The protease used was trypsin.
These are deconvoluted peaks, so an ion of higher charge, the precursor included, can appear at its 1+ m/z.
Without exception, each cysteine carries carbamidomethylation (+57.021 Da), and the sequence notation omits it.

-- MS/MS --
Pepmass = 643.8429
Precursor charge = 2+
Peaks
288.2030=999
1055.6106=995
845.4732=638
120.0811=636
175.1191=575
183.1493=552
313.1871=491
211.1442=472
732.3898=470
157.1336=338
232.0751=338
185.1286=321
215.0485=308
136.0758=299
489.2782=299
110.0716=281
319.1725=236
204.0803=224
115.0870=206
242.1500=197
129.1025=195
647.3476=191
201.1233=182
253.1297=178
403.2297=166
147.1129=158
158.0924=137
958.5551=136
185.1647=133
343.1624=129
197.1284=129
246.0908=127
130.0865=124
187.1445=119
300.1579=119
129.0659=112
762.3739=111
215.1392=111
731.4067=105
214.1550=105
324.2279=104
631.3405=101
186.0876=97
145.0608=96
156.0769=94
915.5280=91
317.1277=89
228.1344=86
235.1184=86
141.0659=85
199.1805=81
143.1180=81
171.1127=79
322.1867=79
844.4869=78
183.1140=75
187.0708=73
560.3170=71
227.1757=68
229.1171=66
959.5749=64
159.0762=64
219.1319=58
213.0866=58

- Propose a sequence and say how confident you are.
  ACPLLTLDDIR (prob. 99%)

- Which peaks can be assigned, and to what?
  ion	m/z
y1-NH3	158.0924
y1	175.1191
a2	204.0803
b2	232.0751
y2	288.2030
int. PLL	324.2279
y3	403.2297
y5	631.3405
y6	732.3898
y7	845.4732
y8	958.5551
y9	1055.6106

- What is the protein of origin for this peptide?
  SFRICE_002659 (SFRICE_002659, A0A2H1W5M2, Spodoptera frugiperda), residues 510 to 520 (other genes whose proteins hold it: 1).

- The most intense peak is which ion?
  That peak, m/z 288.2030, is y2: the last 2 residues (IR), charge 1+.

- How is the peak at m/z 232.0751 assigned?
  At m/z 232.0751: b2, corresponding to the first 2 residues (AC), charge 1+.